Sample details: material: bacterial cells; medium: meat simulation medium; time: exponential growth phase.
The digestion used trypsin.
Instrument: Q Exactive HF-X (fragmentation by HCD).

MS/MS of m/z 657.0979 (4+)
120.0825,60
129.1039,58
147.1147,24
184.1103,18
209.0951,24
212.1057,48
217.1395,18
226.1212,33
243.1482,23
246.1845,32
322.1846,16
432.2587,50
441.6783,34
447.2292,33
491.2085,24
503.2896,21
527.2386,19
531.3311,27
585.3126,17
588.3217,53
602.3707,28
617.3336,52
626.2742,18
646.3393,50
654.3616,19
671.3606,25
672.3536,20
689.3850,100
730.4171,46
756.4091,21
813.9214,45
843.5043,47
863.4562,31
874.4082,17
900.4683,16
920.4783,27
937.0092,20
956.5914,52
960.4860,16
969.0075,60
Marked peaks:
147.1147 y1+
246.1845 y2+
503.2896 y5+
617.3336 y6+
730.4171 y7+
843.5043 y8+
956.5914 y9+
756.4091 y14++
813.9214 y15++
863.4562 y16++
920.4783 y17++
969.0075 y18++
646.3393 y18+++
243.1482 b2+
588.3217 b5+
900.4683 b8+
129.1039 y1-H2O+
937.0092 y18-CH4SO++
960.4860 y18-NH3++
226.1212 b2-NH3+
671.3606 b6-H2O+
184.1103 int(PN-CO)
212.1057 int(PN)
447.2292 int(PTFT)
120.0825 imm. F
Matches:
* NKPTFTPNVDM(+15.99)GDHVIIINAGEVK, 0.99
Modified residues: oxidation on M11 | Chemical formula: C115H185N31O37S | Mass error: +13.6 ppm | Share of listed intensity explained: 68% | Backbone bonds with an ion: 14 of 23 | Protein's organism: Leuconostoc gasicomitatum